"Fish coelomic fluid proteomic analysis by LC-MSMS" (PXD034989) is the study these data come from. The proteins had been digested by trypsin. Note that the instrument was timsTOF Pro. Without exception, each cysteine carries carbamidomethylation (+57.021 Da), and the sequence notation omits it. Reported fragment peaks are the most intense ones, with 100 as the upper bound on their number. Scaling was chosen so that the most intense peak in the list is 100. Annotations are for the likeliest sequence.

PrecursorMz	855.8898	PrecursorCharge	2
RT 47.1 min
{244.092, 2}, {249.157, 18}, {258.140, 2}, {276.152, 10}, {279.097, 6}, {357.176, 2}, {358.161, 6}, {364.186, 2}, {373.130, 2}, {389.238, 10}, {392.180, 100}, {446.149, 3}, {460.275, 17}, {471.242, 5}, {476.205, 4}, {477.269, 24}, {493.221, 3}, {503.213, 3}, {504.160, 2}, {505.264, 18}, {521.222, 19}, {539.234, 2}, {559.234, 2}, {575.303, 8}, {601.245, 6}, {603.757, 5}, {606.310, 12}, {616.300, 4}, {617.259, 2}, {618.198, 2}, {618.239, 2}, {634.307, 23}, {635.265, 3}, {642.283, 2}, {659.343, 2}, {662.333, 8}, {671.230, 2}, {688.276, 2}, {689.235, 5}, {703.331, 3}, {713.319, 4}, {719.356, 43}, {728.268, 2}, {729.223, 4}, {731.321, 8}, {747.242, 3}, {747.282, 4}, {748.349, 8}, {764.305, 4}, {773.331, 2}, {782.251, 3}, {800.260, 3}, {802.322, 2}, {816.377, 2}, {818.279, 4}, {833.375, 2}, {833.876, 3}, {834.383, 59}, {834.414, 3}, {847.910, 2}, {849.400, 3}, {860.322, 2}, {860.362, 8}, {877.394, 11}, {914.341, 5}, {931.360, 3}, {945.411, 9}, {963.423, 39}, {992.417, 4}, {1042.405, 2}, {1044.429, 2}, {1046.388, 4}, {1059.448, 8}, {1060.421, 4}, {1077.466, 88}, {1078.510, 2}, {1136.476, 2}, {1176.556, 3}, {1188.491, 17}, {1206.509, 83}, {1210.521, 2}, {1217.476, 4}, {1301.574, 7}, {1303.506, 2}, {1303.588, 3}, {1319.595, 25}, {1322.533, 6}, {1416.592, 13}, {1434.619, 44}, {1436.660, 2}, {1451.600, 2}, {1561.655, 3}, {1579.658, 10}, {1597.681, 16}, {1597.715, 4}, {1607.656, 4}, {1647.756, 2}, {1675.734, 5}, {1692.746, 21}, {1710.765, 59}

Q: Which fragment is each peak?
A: [(276.152, "y2 +EK"), (389.238, "y3 +I"), (460.275, "y4 +A"), (575.303, "y5 +D"), (662.333, "y6 +S"), (719.356, "y7 +G"), (834.383, "y8 +D"), (963.423, "y9 +E"), (1077.466, "y10 +N"), (539.234, "y10(2+)"), (1206.509, "y11 +E"), (603.757, "y11(2+)"), (1319.595, "y12 +I"), (1434.619, "y13 +D"), (1597.681, "y14 +Y"), (392.180, "b3 +LYD"), (505.264, "b4 +I"), (634.307, "b5 +E"), (748.349, "b6 +N"), (877.394, "b7 +E"), (992.417, "b8 +D"), (1136.476, "b10 +GS"), (1322.533, "b12 +DA"), (816.377, "y8-H2O"), (945.411, "y9-H2O"), (1059.448, "y10-H2O"), (1188.491, "y11-H2O"), (1301.574, "y12-H2O"), (1579.658, "y14-H2O"), (616.300, "b5-H2O"), (731.321, "b6-NH3"), (860.362, "b7-NH3"), (249.157, "a2"), (364.186, "a3"), (477.269, "a4"), (606.310, "a5"), (849.400, "a7"), (1710.765, "prec"), (244.092, "internal EN"), (279.097, "internal YD"), (357.176, "internal IEN"), (358.161, "internal DIE"), (521.222, "internal YDIE")]

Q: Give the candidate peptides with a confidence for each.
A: {"LYDIENEDGSDAIEK": 0.99}

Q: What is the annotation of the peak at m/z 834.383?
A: Identity of m/z 834.383: y8 - the last 8 residues (DGSDAIEK), charge 1+.

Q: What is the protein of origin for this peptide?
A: Complement 4B (Chido blood group) (LOC110506677, A0A8K9V0M4, Oncorhynchus mykiss), residues 902 to 916 (other genes whose proteins hold it: 9).

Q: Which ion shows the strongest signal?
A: The peak at m/z 392.180 is b3: the first 3 residues (LYD), charge 1+.